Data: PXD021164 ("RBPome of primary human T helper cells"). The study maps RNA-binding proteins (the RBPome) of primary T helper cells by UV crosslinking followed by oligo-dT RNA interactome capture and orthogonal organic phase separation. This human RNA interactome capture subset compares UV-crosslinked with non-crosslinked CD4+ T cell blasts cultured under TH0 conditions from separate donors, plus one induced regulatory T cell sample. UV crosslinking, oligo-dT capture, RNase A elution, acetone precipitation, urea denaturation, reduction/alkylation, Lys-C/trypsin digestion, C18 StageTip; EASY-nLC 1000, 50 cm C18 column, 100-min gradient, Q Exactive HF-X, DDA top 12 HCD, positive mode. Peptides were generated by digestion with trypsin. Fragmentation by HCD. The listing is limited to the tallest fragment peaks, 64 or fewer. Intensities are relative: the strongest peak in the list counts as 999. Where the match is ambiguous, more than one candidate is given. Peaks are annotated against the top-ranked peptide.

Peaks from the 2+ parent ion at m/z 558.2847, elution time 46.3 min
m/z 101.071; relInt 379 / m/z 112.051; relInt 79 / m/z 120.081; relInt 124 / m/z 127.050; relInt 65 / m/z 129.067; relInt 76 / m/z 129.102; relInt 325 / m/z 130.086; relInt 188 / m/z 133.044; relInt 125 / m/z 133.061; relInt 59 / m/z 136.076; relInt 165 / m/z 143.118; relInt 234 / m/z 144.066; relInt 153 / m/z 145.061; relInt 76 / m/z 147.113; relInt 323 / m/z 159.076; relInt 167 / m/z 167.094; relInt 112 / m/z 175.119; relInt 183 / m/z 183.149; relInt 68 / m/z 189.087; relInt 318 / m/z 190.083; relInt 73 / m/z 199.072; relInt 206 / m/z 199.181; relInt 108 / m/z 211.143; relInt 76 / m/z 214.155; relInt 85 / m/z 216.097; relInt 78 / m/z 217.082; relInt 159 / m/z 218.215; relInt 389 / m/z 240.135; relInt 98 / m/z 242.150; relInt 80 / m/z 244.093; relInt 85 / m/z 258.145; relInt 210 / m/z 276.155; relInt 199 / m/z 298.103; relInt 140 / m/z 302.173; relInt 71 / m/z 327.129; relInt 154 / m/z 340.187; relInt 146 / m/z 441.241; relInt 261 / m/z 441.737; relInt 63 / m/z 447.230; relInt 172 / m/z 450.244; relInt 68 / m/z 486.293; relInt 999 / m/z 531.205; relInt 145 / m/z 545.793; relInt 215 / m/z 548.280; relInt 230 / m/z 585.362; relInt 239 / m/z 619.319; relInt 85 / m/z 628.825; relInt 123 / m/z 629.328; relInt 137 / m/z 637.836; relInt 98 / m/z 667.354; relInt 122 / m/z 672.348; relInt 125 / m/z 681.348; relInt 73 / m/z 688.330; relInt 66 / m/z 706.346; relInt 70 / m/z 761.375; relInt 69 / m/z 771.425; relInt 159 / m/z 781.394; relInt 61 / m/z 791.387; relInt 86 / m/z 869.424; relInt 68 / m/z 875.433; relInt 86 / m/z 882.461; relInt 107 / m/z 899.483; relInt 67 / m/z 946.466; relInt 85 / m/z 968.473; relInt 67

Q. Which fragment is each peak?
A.
147.113  y1
276.155  y2
486.293  y4
585.362  y5
771.425  y6
899.483  y7
450.244  y7^2
217.082  b2
531.205  b4
129.102  y1-H2O
130.086  y1-NH3
258.145  y2-H2O
882.461  y7-NH3
441.241  y7-H2O^2
441.737  y7-NH3^2
199.072  b2-H2O
327.129  b3-H2O
189.087  a2
340.187  internal PLE
101.071  immonium Q

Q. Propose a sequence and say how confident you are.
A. DTQE(+57.02)VPLEK, 90%

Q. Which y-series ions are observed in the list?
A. y1, y2, y4, y5, y6 and y7.

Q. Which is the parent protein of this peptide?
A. YTH domain-containing family protein 1 (YTHDF1, Q9BYJ9), residues 507 to 515; the same sequence is also encoded elsewhere (other genes: 2).

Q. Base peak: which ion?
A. mz=486.293; ion=y4; description=the last 4 residues (PLEK), charge 1+